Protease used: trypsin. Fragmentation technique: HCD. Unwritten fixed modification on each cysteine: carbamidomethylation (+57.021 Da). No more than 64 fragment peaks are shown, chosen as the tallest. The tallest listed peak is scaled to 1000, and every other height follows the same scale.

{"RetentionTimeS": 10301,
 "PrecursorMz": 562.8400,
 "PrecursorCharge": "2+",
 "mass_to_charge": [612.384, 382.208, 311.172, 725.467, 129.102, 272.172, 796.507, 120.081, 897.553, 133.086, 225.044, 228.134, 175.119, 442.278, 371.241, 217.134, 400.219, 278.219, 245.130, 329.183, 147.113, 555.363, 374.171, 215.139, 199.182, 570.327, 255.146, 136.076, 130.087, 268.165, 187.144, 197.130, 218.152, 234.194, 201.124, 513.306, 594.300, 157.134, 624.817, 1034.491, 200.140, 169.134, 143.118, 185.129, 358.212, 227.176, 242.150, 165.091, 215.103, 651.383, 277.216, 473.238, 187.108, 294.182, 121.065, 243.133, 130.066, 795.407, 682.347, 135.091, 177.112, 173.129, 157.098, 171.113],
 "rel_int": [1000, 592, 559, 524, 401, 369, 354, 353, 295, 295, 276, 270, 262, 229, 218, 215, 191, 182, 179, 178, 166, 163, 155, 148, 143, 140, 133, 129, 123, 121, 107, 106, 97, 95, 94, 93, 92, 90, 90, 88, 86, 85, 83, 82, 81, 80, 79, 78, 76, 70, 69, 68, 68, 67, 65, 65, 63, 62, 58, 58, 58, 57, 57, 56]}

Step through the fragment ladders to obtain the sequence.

With a charge of 2+, the precursor at m/z 562.8400 amounts to 1123.665 Da as a neutral molecule.

Beginning at water plus a proton (19.018), read the y ions from the C-terminus:
y1 175.119: +156.101 = R
y2 272.172: +97.053 = P
y3 371.241: +99.069 = V
y4 442.278: +71.037 = A
y5 555.363: +113.085 = L/I
y6 612.384: +57.021 = G
y7 725.467: +113.083 = L/I
y8 796.507: +71.040 = A
y9 897.553: +101.046 = T
MH+ exceeds the last y ion by 227.12, corresponding to a gap (could be A + R, or L/I + N, or Q + V, in either order)

The b-ion series, read from the N-terminus, with a start of 1.007 (one proton):
b2 228.134: +227.127 = a gap (could be A + R, or L/I + N, or Q + V, in either order)
b3 329.183: +101.049 = T
b4 400.219: +71.036 = A
b5 513.306: +113.087 = L/I
b6 570.327: +57.021 = G

Partial sequence: [gap 227.127]TALGLAVPR. L = Leu or Ile.

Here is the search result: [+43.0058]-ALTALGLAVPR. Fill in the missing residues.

The gap of 227.127 is [+43.0058]-AL, calculated 227.127.
Total: 1123.671 Da calculated, 1123.665 Da from the precursor.

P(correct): 99%
Assigned peaks: y1 = 175.119, y2 = 272.172, y3 = 371.241, y4 = 442.278, y5 = 555.363, y6 = 612.384, y7 = 725.467, y8 = 796.507, y9 = 897.553, b2 = 228.134, b3 = 329.183, b4 = 400.219, b5 = 513.306, b6 = 570.327, y2-NH3 = 255.146, b3-H2O = 311.172, b4-H2O = 382.208, a2 = 200.140, internal LG-CO = 143.118, internal AL-CO = 157.134, internal VP-CO = 169.134, internal LG = 171.113, internal AL = 185.129, internal LT-CO = 187.144, internal VP = 197.130, internal LT = 215.139, internal ALG = 242.150, internal AVP = 268.165